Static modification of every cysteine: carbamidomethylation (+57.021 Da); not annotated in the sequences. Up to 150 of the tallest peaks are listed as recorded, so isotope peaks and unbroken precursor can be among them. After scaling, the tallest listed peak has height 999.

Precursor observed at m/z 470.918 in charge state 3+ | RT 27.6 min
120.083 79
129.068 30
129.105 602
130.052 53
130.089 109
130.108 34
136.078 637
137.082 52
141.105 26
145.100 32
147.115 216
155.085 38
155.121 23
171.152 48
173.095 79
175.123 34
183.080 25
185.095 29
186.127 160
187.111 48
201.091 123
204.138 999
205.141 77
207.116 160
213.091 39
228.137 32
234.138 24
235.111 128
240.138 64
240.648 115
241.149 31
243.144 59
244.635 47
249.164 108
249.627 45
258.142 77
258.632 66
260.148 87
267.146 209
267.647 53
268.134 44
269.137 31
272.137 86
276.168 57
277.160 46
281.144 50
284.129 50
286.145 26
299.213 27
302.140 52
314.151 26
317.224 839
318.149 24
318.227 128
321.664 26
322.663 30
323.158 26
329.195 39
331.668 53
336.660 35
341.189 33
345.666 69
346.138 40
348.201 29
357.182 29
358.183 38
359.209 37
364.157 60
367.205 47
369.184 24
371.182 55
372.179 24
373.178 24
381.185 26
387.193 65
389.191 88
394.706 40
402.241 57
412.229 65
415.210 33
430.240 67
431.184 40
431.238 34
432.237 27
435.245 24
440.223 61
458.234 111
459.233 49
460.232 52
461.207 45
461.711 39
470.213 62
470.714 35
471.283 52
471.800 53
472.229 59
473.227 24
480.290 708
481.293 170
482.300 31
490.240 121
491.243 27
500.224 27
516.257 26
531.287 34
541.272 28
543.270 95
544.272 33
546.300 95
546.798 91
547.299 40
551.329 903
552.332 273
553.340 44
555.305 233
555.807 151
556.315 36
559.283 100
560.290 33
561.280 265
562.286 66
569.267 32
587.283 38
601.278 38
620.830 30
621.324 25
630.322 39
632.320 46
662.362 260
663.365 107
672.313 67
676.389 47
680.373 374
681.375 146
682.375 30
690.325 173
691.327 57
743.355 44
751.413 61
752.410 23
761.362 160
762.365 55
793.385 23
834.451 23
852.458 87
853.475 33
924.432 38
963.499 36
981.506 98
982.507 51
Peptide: (+42.01)-KMKETAEAYLGK [probable]
Modified residues: acetylation on the N-terminus
Monoisotopic mass: 1409.7225 Da
Matched intensity: 68%
Backbone bonds with an ion: 11 of 11
Organism: Homo sapiens
Observed mass: 1409.732 Da
Order not shown by the fragments: none
Explained peaks: 147.12 y(1) +K, 204.14 y(2) +G, 317.22 y(3) +L, 480.29 y(4) +Y, 240.65 y(4)(2+), 551.33 y(5) +A, 276.17 y(5)(2+), 680.37 y(6) +E, 751.41 y(7) +A, 852.46 y(8) +T, 981.51 y(9) +E, 555.31 y(10)(2+) +K, 620.83 y(11)(2+) +M, 129.11 y(1)-H2O, 130.09 y(1)-NH3, 186.13 y(2)-H2O, 187.11 y(2)-NH3, 299.21 y(3)-H2O, 662.36 y(6)-H2O, 367.21 y(7)-H2O(2+), 834.45 y(8)-H2O, 963.50 y(9)-H2O, 546.30 y(10)-H2O(2+), 207.12 b(3)-NH3(2+), 145.10 internal TA-CO, 155.09 internal TA-H2O, 173.10 internal TA, 183.08 internal AE-H2O, 201.09 internal AE, 235.11 internal AY, 249.16 internal YL-CO, 260.15 internal MK, 277.16 internal YL, 284.13 internal ETA-H2O, 302.14 internal ETA, 364.16 internal EAY, 371.18 internal MKE-H2O, 373.18 internal TAEA, 389.19 internal MKE, 430.24 internal KETA, 431.18 internal ETAE, 490.24 internal MKET, 136.08 Imm-Y, 130.11 y(1)-H2O iso1, 137.08 Imm-Y iso1, 205.14 y(2) iso1, 241.15 y(4)(2+) iso1, 318.23 y(3) iso1, 481.29 y(4) iso1, 482.30 y(4) iso2, 491.24 internal MKET iso1, 546.80 y(10)-H2O(2+) iso1, 547.30 y(10)-H2O(2+) iso2, 552.33 y(5) iso1, 553.34 y(5) iso2, 555.81 y(10)(2+) iso1, 663.37 y(6)-H2O iso1, 681.38 y(6) iso1, 682.38 y(6) iso2, 752.41 y(7) iso1, 982.51 y(9) iso1

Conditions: Material from Homo sapiens was analysed. The fragmentation method was HCD.